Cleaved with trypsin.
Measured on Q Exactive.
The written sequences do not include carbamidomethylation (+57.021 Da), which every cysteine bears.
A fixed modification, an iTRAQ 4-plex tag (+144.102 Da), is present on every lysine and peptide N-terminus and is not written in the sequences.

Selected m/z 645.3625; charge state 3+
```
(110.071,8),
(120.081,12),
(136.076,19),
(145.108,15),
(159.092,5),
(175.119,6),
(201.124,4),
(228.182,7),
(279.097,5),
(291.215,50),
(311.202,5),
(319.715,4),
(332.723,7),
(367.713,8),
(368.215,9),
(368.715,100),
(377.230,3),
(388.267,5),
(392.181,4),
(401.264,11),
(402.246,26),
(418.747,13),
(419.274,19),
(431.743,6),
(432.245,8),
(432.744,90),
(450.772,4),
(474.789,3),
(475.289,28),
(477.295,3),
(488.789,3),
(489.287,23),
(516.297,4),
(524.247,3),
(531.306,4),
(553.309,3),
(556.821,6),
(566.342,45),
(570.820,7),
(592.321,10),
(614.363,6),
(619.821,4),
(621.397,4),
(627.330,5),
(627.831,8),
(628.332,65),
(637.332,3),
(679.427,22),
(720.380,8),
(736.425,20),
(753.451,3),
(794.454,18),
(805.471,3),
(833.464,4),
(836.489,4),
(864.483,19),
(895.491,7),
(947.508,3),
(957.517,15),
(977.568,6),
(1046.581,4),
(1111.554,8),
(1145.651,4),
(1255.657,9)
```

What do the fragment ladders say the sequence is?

At charge 3+, a precursor m/z of 645.3625 gives a neutral mass of 1933.066 Da.

The y ions, taken from the C-terminus, build up from water plus a proton (19.018):
y1 291.215: +272.197 = K(+144.10)
y2 419.274: +128.059 = Q
y3 566.342: +147.068 = F
y4 679.427: +113.085 = L/I
y5 794.454: +115.027 = D
y6 957.517: +163.063 = Y
Final y -> MH+: 976.56 = residues left unassigned

b ladder, starting at 1.007 for a proton, read from the N-terminus:
b? 621.397: +620.390 = residues left unassigned
b? 736.425: +115.028 = D
b? 864.483: +128.058 = Q
b? 977.568: +113.085 = L/I
b? 1255.657: +278.089 = a gap consistent with D + Y, or F + M, or M + M(+15.99)

These singly charged ions give only part of the sequence: {620.390}DQLYDLFQK. Leu and Ile weigh the same, so both are written L.

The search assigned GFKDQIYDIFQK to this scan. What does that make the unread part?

620.390: (+144.10)-GFK(+144.10), 620.389 by calculation
Peptide mass: 1933.067 Da (calculated).

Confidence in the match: 99%
Identified fragments: 291.215 is y1 | 419.274 is y2 | 566.342 is y3 | 679.427 is y4 | 794.454 is y5 | 957.517 is y6 | 621.397 is b3 | 311.202 is b3^2 | 736.425 is b4 | 368.715 is b4^2 | 864.483 is b5 | 432.744 is b5^2 | 977.568 is b6 | 489.287 is b6^2 | 570.820 is b7^2 | 1255.657 is b8 | 628.332 is b8^2 | 401.264 is y2-H2O | 402.246 is y2-NH3 | 619.821 is b8-NH3^2 | 836.489 is a5 | 279.097 is int YD | 392.181 is int IYD | 120.081 is F immonium | 136.076 is Y immonium | 145.108 is cleaved tag